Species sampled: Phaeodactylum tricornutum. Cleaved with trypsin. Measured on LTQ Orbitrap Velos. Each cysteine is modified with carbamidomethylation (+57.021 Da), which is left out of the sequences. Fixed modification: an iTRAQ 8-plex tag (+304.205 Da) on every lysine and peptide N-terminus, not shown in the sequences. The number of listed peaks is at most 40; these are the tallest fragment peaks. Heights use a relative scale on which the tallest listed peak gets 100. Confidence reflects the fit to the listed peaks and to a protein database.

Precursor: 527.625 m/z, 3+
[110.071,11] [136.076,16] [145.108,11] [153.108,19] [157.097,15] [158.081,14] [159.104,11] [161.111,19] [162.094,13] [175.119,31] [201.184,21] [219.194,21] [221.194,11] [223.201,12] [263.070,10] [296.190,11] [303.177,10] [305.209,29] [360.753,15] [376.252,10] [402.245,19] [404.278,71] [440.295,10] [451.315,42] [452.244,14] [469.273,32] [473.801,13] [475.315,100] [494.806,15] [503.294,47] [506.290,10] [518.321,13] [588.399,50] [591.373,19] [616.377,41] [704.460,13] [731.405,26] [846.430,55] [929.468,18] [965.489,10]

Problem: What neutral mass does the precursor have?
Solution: Evaluating 3 × (m/z − 1.00728) gives 1579.853 Da.

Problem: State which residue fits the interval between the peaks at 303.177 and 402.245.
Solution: The gap is 99.068, which matches valine (V), residue mass 99.068.

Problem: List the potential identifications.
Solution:
#1 VALM[Oxidation]DDLTVQR	0.99

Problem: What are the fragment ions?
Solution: 475.315 b2+; 404.278 b1+; 846.430 y7+; 588.399 b3+; 503.294 y4+; 616.377 y5+; 175.119 y1+; 731.405 y6+; 402.245 y3+; 929.468 y8-CH4SO+; 965.489 b6+; 303.177 y2+; 263.070 int. M[Oxidation]D; 506.290 precursor-CH4SO+++

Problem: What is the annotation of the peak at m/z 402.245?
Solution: Identity of m/z 402.245: y3+ - the last 3 residues (VQR), charge 1+.

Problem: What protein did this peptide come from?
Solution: Uncharacterized protein (PTTT1_LOCUS32557, A0A8J9SCN6), residues 313 to 323.

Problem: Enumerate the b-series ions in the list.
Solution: b1, b2, b3 and b6.